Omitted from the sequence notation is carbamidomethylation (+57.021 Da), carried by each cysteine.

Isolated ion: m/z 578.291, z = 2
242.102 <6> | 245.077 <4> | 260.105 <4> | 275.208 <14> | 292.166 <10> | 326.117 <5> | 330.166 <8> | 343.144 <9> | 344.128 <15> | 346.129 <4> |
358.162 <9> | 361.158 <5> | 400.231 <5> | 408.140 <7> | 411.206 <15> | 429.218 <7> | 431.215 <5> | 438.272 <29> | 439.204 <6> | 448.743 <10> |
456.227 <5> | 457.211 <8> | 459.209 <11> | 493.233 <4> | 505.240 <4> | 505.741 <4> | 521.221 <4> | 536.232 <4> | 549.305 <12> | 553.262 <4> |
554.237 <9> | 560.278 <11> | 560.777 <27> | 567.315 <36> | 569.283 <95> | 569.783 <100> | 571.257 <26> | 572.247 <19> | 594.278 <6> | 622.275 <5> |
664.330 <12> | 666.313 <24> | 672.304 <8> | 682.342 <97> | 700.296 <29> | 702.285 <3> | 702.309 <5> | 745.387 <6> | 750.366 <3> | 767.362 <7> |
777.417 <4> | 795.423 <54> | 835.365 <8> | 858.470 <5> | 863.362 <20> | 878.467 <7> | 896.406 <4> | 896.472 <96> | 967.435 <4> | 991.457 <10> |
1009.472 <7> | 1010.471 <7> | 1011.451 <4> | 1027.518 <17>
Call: QMTLDEYKK 0.99
Mods: none
Intensity explained: 80%
Bond coverage: 8 of 8
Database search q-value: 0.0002
Stretches of unproven order: none
Explained peaks: internal DE (245.08) | b2 (260.11) | y2 (275.21) | internal YK (292.17) | internal TLD (330.17) | b3-18 (343.14) | b3-17 (344.13) | internal LDE (358.16) | b3 (361.16) | internal DEY (408.14) | y3 (438.27) | y7^2 (448.74) | b4-18 (456.23) | b4-17 (457.21) | internal TLDE (459.21) | b8^2 (505.24) | y8-17^2 (505.74) | y4-18 (549.31) | y4 (567.32) | p-18^2 (569.28) | p-17^2 (569.78) | b5-18 (571.26) | b5-17 (572.25) | y5-18 (664.33) | y5 (682.34) | b6-18 (700.30) | y6-18 (777.42) | y6 (795.42) | b7-18 (863.36) | y7-18 (878.47) | y7 (896.47) | b8-18 (991.46) | b8 (1009.47) | y8-17 (1010.47) | y8 (1027.52)

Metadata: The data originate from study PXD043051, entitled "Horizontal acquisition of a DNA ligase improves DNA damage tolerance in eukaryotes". Material from Adineta vaga was analysed. Digestion was done with trypsin. Spectrometer: timsTOF Pro.